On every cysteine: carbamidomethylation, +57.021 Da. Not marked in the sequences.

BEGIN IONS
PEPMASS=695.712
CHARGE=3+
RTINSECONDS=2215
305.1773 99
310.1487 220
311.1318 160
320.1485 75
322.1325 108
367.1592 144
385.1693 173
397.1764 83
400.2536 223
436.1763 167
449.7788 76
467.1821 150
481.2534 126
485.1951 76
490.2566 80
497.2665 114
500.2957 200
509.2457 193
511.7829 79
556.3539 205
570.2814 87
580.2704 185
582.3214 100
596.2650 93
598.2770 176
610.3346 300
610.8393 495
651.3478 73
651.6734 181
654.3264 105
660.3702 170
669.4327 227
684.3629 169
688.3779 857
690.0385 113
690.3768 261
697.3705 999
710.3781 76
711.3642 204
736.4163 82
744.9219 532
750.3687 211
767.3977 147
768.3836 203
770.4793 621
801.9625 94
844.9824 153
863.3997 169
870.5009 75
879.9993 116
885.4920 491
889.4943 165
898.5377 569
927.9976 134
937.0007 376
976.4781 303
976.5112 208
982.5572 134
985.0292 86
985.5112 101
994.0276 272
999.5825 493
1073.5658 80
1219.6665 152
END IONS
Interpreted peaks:
- y4, 400.2536
- y5 +R, 556.3539
- y6 +L, 669.4327
- y7 +T, 770.4793
- y8 +Q, 898.5377
- y8^2+, 449.7788
- y9 +T, 999.5825
- y9^2+, 500.2957
- y11 +GY, 1219.6665
- y11^2+, 610.3346
- y13^2+ +GV, 688.3779
- y14^2+ +I, 744.9219
- y16^2+ +SL, 844.9824
- b4, 397.1764
- b7 +SLI, 710.3781
- b8 +G, 767.3977
- y9-NH3, 982.5572
- y12-NH3^2+, 651.3478
- y14-NH3^2+, 736.4163
- y18-NH3^2+, 927.9976
- y19-NH3^2+, 985.0292
- b3-H2O, 310.1487
- b3-NH3, 311.1318
- b5-NH3, 467.1821
- b6-NH3, 580.2704
- b8-NH3, 750.3687
- p-NH3^3+, 690.0385
- p-NH3^3+ 13C, 690.3768
Peptide: VNNS[-18.0106]SLIGVGYTQTLRPGVK
Certainty: likely
Alternatives: VNNSS[-18.0106]LIGVGYTQTLRPGVK (long shot)
Neutral mass: 2084.114 Da

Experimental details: Recorded for this sample: organism: Macaca fascicularis; material: sperm. Peptides were produced with trypsin as the protease. The spectra were recorded on timsTOF Pro.